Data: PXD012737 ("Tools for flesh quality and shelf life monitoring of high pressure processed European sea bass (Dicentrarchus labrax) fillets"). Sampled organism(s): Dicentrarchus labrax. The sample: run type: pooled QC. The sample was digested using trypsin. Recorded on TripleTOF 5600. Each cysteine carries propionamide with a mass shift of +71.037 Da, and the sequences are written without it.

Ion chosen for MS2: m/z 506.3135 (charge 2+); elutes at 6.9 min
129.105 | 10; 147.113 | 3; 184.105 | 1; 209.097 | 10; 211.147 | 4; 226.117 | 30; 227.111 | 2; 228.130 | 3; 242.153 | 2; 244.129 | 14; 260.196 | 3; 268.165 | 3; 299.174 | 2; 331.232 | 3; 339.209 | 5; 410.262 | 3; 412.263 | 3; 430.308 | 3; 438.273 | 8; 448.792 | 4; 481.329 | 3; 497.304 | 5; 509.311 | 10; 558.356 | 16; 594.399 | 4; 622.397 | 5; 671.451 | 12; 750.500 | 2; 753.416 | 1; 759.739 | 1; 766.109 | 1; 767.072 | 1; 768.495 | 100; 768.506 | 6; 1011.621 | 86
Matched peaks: y1+ = 147.113, y2+ = 260.196, y3+ = 331.232, y4+ = 430.308, y6+ = 558.356, y7+ = 671.451, y8+ = 768.495, y9++ = 448.792, b2+ = 244.129, b2-H2O+ = 226.117, parent-H2O++ = 497.304, parent+ = 1011.621, internal PLG = 268.165
ID: DKPLGAVALK
Match confidence: 0.99
Runners-up: -
Mods: none; Chemical formula: C46H82N12O13; Calculated mass: 1010.6124 Da; Error: +0.0 ppm; Bonds covered: 8 of 9; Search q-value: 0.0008; Organism: Escherichia coli; Measured neutral mass: 1010.612 Da; Order not shown by the fragments: G5-A6